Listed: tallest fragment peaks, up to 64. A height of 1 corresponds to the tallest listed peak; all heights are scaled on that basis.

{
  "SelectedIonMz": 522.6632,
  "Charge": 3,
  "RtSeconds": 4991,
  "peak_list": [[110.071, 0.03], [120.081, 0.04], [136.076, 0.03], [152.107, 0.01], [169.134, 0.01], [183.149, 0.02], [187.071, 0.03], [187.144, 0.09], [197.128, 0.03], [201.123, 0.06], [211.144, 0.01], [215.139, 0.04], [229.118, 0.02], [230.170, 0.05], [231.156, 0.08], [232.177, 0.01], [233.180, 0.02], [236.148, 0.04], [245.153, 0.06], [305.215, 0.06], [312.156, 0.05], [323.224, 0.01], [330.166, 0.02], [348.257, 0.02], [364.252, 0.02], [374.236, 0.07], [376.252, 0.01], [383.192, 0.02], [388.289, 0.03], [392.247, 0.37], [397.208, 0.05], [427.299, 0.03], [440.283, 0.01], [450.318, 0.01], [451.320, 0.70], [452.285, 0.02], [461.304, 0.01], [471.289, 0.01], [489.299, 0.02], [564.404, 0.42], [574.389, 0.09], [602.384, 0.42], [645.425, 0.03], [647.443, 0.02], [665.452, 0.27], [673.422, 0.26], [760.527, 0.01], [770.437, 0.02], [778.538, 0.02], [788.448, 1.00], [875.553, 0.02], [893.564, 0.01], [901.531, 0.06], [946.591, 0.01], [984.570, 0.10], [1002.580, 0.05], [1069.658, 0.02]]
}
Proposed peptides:
#1 [+304.2071]-SPLADLTLK[+304.2071], very strong
Theoretical neutral mass: 1564.9685 Da; Explained intensity: 87%; Bond coverage: 8 of 8; From protein: FGGY carbohydrate kinase domain-containing protein (Fggy, F1LSP9); Position in protein: 428-436; Species: Rattus norvegicus; Measured neutral mass: 1564.968 Da
Assignments: 788.448 is b5, 451.320 is y1, 602.384 is b3, 564.404 is y2, 392.247 is b1, 665.452 is y3, 673.422 is b4, 984.570 is b7-H2O, 187.144 is internal LT-CO, 574.389 is a3, 305.215 is cleaved tag, 201.123 is internal DL-CO, 901.531 is b6, 1002.580 is b7, 312.156 is internal DLT-H2O, 397.208 is internal PLAD, 215.139 is internal LT, 187.071 is internal AD, 645.425 is a4, 197.128 is internal LT-H2O, 330.166 is internal DLT, 489.299 is b2, 875.553 is y5-H2O, 364.252 is a1, 770.437 is b5-H2O, 778.538 is y4, 229.118 is internal DL, 183.149 is internal PL-CO, 647.443 is y3-H2O, 893.564 is y5, 461.304 is a2, 471.289 is b2-H2O, 760.527 is y4-H2O, 946.591 is y6-H2O, 211.144 is internal PL

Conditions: Sample from Rattus norvegicus. Sample details: material: hippocampus; time: young adult (8 weeks old at start); tmt mix: ethanol gavage and water gavage rats; fraction: 12. Protease for the digest: trypsin. Instrument of acquisition: Q Exactive HF.